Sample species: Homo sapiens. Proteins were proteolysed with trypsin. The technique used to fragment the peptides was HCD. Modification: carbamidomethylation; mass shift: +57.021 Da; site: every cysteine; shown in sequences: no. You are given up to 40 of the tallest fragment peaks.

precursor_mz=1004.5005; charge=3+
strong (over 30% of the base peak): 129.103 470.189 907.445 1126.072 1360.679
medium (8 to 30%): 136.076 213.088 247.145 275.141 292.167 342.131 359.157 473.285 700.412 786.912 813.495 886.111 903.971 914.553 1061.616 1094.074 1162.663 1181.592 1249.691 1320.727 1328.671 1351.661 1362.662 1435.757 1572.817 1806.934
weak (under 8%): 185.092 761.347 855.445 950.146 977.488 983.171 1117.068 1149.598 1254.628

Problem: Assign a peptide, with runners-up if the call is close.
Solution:
1. YKPDEQPSLM[+15.9949]PHHDASTFTINIALNR [confident, 99%]

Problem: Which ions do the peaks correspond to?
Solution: y4 (473.29), y6 (700.41), y7 (813.50), y8 (914.55), y9 (1061.62), y10 (1162.66), y11 (1249.69), y12 (1320.73), y13 (1435.76), y14 (1572.82), y14++ (786.91), y15++ (855.45), y16 (1806.93), y16++ (903.97), y17++ (977.49), y20++ (1126.07), y22++ (1254.63), y24+++ (907.45), y25+++ (950.15), b2 (292.17), b6 (761.35), y20-CH4SO++ (1094.07), y20-H2O++ (1117.07), y21-NH3++ (1181.59), y24-H2O++ (1351.66), b2-NH3 (275.14), prec-CH4SO+++ (983.17), int(PS) (185.09), int(PD) (213.09), int(PDE) (342.13), int(PDEQ) (470.19), Y immonium (136.08)